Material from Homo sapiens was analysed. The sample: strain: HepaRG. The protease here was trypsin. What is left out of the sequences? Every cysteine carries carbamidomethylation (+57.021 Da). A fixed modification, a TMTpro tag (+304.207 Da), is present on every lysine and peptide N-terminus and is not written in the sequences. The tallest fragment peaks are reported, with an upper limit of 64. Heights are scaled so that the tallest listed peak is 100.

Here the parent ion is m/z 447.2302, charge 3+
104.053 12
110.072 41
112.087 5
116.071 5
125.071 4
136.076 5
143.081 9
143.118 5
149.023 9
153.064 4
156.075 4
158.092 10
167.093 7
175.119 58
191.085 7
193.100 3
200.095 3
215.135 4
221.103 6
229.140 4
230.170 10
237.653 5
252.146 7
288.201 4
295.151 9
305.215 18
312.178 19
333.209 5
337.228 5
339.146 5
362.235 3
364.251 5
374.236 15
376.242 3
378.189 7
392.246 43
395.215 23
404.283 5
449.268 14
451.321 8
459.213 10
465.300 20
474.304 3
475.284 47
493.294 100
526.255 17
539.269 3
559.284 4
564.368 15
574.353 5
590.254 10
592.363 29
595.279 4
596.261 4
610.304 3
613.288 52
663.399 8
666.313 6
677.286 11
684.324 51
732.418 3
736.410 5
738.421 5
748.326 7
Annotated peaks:
104.053 → Imm-M
110.072 → Imm-H
112.087 → Imm-R-NH3
158.092 → y1-NH3
175.119 → y1
295.151 → y2-NH3
305.215 → cleaved tag
312.178 → y2
339.146 → y5 2+
364.251 → a1
392.246 → b1
395.215 → y3-CH4SO
459.213 → y3
465.300 → a2
475.284 → b2-H2O
493.294 → b2
526.255 → y4-CH4SO
564.368 → a3
574.353 → b3-H2O
590.254 → y4
592.363 → b3
613.288 → y5-CH4SO
663.399 → b4
677.286 → y5
684.324 → y6-CH4SO
732.418 → b5-H2O
748.326 → y6
Peptide call: STVASMM[Oxidation]HR (90%); else STVASM[Oxidation]MHR (5%)
The peaks do not settle the modification site.
Molecular formula: C48[13C]7H95N15[15N]2O17S2
Calculated monoisotopic mass: 1338.6709 Da
Bond coverage: 8 of 8
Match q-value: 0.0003